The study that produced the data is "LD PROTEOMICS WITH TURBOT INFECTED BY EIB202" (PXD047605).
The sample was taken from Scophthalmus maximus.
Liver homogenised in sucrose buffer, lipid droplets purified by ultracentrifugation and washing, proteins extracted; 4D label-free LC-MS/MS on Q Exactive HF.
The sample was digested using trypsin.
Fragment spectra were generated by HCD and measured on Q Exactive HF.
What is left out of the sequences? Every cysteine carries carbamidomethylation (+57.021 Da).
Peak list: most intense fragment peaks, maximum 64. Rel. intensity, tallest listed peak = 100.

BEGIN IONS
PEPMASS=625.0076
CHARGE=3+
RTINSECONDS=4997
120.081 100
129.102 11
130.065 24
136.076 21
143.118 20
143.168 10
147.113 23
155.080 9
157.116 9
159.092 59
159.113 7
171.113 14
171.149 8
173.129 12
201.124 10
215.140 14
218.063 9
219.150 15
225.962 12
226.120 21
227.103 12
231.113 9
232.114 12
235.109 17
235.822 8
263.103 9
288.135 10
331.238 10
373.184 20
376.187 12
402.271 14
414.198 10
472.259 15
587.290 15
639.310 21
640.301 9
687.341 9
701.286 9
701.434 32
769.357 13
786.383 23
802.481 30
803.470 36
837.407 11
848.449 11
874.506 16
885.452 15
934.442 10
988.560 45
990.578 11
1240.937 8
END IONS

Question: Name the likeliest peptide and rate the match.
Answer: VANEPQFVWTWLALAK (prob. 99%)

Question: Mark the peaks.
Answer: 120.081 is imm. F, 129.102 is y1-H2O, 143.118 is a2, 147.113 is y1, 159.092 is imm. W, 171.113 is b2, 201.124 is y2-NH3, 226.120 is internal PQ, 227.103 is internal EP, 288.135 is internal WT, 331.238 is y3, 402.271 is y4, 414.198 is b4, 639.310 is b6, 701.434 is y6, 769.357 is b7-NH3, 786.383 is b7, 802.481 is y7, 885.452 is b8, 988.560 is y8